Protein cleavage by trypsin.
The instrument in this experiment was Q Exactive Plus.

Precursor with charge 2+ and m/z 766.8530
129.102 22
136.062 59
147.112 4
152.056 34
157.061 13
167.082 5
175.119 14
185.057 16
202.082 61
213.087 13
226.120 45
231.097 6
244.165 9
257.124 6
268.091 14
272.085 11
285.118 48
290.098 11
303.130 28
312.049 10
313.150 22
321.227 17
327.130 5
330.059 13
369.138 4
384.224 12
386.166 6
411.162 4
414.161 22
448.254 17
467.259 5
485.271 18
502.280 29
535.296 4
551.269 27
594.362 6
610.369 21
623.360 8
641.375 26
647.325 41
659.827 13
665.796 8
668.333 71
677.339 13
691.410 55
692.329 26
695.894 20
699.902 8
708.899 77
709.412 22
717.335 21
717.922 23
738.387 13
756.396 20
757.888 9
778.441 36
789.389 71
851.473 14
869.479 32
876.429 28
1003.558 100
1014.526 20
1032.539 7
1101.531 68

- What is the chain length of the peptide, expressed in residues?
  It has 14 residues.

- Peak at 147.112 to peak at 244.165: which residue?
  The gap equals 97.053 and corresponds to proline (P), which has a residue mass of 97.053.

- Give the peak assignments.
  1003.558 y10-H3PO4+, 789.389 y7+, 1101.531 y10+, 202.082 b2+, 691.410 y7-H3PO4+, 285.118 b3-H2O+, 226.120 internal PQ, 778.441 y8-H3PO4+, 502.280 y10-H3PO4++, 303.130 b3+, 551.269 y10++, 129.102 y1-H2O+, 414.161 b4-H2O+, 313.150 internal PQS, 185.057 b2-NH3+, 213.087 internal TE-H2O, 384.224 y4-H3PO4+, 244.165 y2+, 231.097 internal TE, 594.362 y6-H3PO4+, 411.162 y3+, 147.112 y1+

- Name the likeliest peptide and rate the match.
  SNTEPQSPPIAS[Phospho]PK [high, 99%]